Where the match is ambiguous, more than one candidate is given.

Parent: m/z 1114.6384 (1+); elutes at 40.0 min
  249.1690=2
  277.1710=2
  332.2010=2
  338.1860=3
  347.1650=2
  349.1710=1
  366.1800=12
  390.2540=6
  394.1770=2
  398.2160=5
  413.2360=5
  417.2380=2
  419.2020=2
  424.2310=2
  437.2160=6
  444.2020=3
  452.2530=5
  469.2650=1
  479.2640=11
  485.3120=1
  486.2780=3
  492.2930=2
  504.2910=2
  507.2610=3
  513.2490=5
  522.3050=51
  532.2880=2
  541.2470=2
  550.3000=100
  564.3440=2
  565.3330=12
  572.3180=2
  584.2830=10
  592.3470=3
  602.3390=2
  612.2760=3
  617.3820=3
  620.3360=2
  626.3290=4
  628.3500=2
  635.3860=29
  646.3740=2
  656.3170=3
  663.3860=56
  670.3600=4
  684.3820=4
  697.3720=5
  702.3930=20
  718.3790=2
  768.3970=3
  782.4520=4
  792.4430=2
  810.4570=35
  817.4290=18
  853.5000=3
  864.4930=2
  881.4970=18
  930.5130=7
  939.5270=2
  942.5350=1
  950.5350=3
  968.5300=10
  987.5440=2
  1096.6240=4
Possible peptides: {"AIIDHIFASK": 0.99}
Modifications: none; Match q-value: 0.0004; Species: Homo sapiens; Stretches of unproven order: A1-I2
Annotation: y4 452.25, y5 565.33, y6 702.39, y7 817.43, y8 930.51, b4 413.24, b5 550.30, b6 663.39, b7 810.46, b8 881.50, b9 968.53, y6-H2O 684.38, b5-H2O 532.29, b7-H2O 792.44, b9-H2O 950.54, a5 522.31, a6 635.39, a7 782.45, a8 853.50, precursor-H2O 1096.62, int(IFA) 332.20, int(IDH) 366.18, int(HIF) 398.22, int(HIFA) 469.27, int(IIDH) 479.26, int(DHIF) 513.25

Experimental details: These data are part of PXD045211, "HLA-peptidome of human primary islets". Sampled organism(s): Homo sapiens. Recorded for this sample: material: pancreatic islets; clinical group: non-diabetic donor; treatment: none (untreated); extract: HLA class I-bound peptides (W6/32 immunoprecipitation). The peptides were measured without protease digestion. Note that the instrument was timsTOF SCP.